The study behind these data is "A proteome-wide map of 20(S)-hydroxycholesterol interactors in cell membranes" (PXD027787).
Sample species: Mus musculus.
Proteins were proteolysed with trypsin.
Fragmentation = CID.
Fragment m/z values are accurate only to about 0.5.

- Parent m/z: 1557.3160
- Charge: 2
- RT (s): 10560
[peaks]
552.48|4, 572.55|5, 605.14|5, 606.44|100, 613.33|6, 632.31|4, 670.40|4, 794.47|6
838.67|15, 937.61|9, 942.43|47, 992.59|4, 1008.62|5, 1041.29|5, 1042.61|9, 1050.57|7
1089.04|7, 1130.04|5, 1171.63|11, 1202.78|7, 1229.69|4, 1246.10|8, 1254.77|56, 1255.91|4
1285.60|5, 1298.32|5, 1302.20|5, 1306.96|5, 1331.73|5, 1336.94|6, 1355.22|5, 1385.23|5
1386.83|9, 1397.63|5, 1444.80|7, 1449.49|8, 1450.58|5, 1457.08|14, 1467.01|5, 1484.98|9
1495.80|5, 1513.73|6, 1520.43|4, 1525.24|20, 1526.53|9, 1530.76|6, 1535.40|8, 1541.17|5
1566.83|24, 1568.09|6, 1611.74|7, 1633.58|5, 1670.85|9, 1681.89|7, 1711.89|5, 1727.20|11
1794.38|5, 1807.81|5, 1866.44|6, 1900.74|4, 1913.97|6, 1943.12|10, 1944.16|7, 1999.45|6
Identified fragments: [(606.44, "b3"), (838.67, "y5"), (937.61, "y6"), (1042.61, "b7"), (1050.57, "y7"), (1171.63, "b8"), (1254.77, "y19++"), (1306.96, "y9"), (1530.76, "b11-NH3"), (1566.83, "y11"), (1681.89, "y12"), (1807.81, "b13"), (1943.12, "y14"), (1944.16, "y14 iso1")]
Rank 1: (+229.16)-NFDPPIEEFNDPYQQLVTTFIK(+229.16) (0.90)
Mods: a TMT 6/10/11-plex tag on the N-terminus and a TMT 6/10/11-plex tag on K22 | Formula: C140[13C]8H219N29[15N]2O42 | Bond coverage: 9 of 21 | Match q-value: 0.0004 | From protein: Prenylcysteine oxidase 1 (Pcyox1, Q9CQF9) | Species: Mus musculus | Measured neutral mass: 3112.617 Da | Order not fixed by the main ion series: N1-D3, P4-E7, F9-N10, P12-Y13, T18-K22